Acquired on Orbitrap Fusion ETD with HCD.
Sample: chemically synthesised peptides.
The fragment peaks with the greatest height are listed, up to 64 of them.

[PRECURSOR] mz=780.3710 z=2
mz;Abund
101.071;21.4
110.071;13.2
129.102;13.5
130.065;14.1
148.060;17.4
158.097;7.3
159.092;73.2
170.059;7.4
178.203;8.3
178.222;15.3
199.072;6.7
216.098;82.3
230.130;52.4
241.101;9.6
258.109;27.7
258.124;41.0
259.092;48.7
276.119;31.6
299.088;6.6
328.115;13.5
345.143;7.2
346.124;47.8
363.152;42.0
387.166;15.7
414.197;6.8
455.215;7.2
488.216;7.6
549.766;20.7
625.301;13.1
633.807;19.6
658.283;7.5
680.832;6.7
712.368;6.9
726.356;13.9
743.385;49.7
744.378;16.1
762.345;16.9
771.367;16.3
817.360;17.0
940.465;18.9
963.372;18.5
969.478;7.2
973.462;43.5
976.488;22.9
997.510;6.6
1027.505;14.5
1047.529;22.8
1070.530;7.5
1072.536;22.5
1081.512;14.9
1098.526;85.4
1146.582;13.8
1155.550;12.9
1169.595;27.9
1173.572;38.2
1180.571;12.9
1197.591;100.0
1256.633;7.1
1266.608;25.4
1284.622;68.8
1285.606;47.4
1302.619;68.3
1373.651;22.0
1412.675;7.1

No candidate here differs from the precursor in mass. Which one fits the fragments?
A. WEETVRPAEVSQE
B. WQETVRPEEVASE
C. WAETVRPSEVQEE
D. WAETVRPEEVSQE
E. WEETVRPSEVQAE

D (WAETVRPEEVSQE).

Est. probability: 0.99
Ions assigned:
| m/z | ion |
|---|---|
| 101.071 | imm Q |
| 148.060 | y1 |
| 159.092 | imm W |
| 216.098 | int SQ |
| 230.130 | a2 |
| 258.109 | y2-H2O |
| 258.124 | b2 |
| 259.092 | y2-NH3 |
| 276.119 | y2 |
| 345.143 | y3-H2O |
| 346.124 | y3-NH3 |
| 363.152 | y3 |
| 387.166 | b3 |
| 455.215 | int PEEV |
| 488.216 | b4 |
| 549.766 | b9(2+) |
| 633.807 | b11-H2O(2+) |
| 726.356 | b6-NH3 |
| 743.385 | b6 |
| 744.378 | b6 13C |
| 771.367 | precursor-H2O(2+) |
| 817.360 | y7 |
| 969.478 | b8 |
| 973.462 | y8 |
| 1070.530 | a9 |
| 1072.536 | y9 |
| 1081.512 | b9-NH3 |
| 1098.526 | b9 |
| 1155.550 | y10-H2O |
| 1169.595 | a10 |
| 1173.572 | y10 |
| 1180.571 | b10-NH3 |
| 1197.591 | b10 |
| 1256.633 | a11 |
| 1266.608 | b11-H2O |
| 1284.622 | b11 |
| 1285.606 | y11-NH3 |
| 1302.619 | y11 |
| 1373.651 | y12 |
| 1412.675 | b12 |